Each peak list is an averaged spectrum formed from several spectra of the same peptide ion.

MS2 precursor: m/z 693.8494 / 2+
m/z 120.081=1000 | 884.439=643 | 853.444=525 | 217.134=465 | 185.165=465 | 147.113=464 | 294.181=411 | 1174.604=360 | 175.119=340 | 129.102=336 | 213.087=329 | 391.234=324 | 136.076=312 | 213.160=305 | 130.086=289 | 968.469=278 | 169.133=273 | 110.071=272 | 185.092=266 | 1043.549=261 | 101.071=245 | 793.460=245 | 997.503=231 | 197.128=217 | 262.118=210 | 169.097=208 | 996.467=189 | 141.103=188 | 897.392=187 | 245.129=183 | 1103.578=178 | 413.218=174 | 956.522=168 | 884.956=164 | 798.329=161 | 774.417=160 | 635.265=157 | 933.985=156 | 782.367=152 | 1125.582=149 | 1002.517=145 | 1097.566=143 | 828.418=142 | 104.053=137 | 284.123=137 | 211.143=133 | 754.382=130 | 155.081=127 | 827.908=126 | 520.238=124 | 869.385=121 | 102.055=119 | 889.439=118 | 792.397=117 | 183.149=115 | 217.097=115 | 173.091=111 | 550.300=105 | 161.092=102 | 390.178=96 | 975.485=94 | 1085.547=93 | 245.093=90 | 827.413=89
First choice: DPATLDYVVPFK plus a sodium ion in place of a proton (+21.982 Da), site not determined
Confidence: very high
Alternative assignments: none found
Protein's organism: Escherichia coli
Peak identities: Imm-F = 120.08, y1 = 147.11, y2 = 294.18, y10 = 1174.60, y1-H2O = 129.10, b2 = 213.09, y3 = 391.23, Imm-Y = 136.08, y1-NH3 = 130.09, a9 = 968.47, a2 = 185.09, b9 = 996.47, b8 = 897.39, y9 = 1103.58, b7 = 798.33, b6 = 635.27, y8 = 1002.52, b3 = 284.12, internal PATLD[Cation:Na] = 520.24, y7 = 889.44

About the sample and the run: Sample origin: Escherichia coli. Fragmentation | HCD.